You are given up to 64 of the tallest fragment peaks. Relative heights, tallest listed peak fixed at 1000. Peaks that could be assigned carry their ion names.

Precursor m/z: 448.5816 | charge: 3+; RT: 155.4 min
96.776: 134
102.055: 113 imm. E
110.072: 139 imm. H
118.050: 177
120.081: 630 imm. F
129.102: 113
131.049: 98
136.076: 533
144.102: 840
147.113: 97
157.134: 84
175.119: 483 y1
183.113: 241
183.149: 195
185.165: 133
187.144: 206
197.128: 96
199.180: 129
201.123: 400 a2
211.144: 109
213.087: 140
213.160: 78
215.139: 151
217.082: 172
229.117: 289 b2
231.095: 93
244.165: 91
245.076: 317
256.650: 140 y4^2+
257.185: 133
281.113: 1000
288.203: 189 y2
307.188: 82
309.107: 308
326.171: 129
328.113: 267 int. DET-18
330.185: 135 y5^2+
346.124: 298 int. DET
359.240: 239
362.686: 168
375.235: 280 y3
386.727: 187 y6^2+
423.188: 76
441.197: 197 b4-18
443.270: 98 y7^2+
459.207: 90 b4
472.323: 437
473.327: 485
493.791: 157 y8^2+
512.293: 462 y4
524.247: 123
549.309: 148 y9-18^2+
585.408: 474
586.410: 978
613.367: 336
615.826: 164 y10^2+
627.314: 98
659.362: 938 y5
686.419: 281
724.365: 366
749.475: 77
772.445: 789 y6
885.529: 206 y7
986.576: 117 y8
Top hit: LDETIIFHSLR
Probability: 0.99
Modified residues: none | Molecular formula: C61H98N16O18 | Backbone bonds with an ion: 10 of 10 | Neutral mass: 1342.723 Da | Stretches of unproven order: none

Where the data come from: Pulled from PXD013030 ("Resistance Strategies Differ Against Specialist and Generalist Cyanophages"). Recorded for this sample: organism: Synechococcus; treatment: cyanophage infection. The digestion used trypsin. Spectra were recorded on Q Exactive using HCD fragmentation.